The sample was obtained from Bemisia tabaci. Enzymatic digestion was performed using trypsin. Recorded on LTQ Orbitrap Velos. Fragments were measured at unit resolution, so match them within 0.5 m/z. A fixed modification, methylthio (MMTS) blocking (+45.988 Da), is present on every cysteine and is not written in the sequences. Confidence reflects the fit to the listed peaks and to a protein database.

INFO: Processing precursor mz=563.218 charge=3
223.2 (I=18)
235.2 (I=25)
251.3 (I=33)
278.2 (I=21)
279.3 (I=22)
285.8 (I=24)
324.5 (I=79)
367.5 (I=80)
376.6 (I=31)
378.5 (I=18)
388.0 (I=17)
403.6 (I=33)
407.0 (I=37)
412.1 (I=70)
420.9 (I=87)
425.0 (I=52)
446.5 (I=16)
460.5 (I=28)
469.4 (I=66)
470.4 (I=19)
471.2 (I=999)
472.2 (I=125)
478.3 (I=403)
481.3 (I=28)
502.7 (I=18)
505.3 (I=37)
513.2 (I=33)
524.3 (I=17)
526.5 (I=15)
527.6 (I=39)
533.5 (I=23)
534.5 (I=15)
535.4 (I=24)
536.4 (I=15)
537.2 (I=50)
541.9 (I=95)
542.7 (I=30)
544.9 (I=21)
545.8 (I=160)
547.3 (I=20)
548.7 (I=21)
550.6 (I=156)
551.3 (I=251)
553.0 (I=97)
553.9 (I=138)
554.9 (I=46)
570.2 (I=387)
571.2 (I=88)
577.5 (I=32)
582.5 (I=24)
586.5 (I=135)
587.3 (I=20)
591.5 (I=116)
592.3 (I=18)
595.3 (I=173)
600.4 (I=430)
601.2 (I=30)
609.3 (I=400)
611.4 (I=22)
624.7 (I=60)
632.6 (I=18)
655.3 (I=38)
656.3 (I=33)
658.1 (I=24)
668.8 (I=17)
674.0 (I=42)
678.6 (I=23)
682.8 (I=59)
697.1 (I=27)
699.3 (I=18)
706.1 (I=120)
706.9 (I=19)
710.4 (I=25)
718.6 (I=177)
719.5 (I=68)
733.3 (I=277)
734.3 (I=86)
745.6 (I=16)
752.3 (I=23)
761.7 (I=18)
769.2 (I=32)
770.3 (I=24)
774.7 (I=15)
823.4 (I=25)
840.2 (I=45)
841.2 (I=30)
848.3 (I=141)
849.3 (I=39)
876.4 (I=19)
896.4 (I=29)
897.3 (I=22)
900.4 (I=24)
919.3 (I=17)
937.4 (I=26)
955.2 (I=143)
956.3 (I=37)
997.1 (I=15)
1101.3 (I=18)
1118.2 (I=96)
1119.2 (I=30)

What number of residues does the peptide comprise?
The peptide has 13 residues.

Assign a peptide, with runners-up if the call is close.
CKM(+15.99)ETNADYVFCR (near certain, 99%)

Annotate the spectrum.
y3 = 471.2; y4 = 570.2; y5 = 733.3; y6 = 848.3; y11^2 = 706.1; b4 = 553.9; b5 = 655.3; b6 = 769.2; b7 = 840.2; b7^2 = 420.9; b8 = 955.2; b8^2 = 478.3; b9 = 1118.2; b10^2 = 609.3; b11^2 = 682.8; b9-H2O^2 = 550.6; b10-H2O^2 = 600.4; y3+i = 472.2; b4+i = 554.9; y4+i = 571.2; y5+i = 734.3; b7+i = 841.2; y6+i = 849.3; b8+i = 956.3; b9+i = 1119.2

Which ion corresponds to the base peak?
The peak at m/z 471.2 is the ion y3, which here means the last 3 residues (FCR), charge 1+.

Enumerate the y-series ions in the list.
y3, y4, y5, y6 and y11.

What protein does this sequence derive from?
Uncharacterized protein (BEMITA_LOCUS3107, A0A9P0F0W8), residues 179 to 191.